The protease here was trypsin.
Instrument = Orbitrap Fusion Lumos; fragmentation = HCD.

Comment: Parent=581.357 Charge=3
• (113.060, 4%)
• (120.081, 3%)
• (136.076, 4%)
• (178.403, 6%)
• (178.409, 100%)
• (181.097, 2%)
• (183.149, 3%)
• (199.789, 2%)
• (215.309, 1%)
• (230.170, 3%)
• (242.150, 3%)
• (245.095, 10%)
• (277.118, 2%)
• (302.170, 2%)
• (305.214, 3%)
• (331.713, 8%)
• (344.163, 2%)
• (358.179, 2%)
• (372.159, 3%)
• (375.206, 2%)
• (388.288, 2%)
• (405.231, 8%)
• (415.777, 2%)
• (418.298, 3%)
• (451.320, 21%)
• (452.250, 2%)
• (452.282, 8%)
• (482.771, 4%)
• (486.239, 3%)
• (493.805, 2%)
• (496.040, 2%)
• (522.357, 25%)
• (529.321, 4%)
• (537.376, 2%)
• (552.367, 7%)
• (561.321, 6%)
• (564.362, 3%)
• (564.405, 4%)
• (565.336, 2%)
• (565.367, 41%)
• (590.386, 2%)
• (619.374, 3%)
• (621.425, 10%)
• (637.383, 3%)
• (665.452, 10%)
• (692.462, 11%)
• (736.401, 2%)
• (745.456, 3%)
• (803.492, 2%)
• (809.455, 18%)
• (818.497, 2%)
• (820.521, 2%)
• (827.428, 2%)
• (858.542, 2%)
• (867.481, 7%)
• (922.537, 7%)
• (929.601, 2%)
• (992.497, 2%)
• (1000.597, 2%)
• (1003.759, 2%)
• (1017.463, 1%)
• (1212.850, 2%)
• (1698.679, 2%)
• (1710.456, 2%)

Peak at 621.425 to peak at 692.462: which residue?
Spacing 71.037 -> alanine (A), residue mass 71.037.

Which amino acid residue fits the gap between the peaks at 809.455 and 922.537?
With a residue mass of 113.084, leucine or isoleucine (L/I) matches the gap of 113.082.

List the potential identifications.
{"(+304.21)-FLPM(+15.99)LQAVAK(+304.21)": 0.99}

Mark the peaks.
120.081: immonium F; 242.150: int(AVA); 305.214: whole tag; 358.179: int(LPM(+15.99)); 451.320: y1; 452.282: b1; 486.239: int(PM(+15.99)LQ); 522.357: y2; 537.376: a2; 565.367: b2; 621.425: y3; 637.383: y9-NH3^2; 692.462: y4; 745.456: b4-CH4SO; 803.492: y5-NH3; 809.455: b4; 820.521: y5; 858.542: b5-CH4SO; 922.537: b5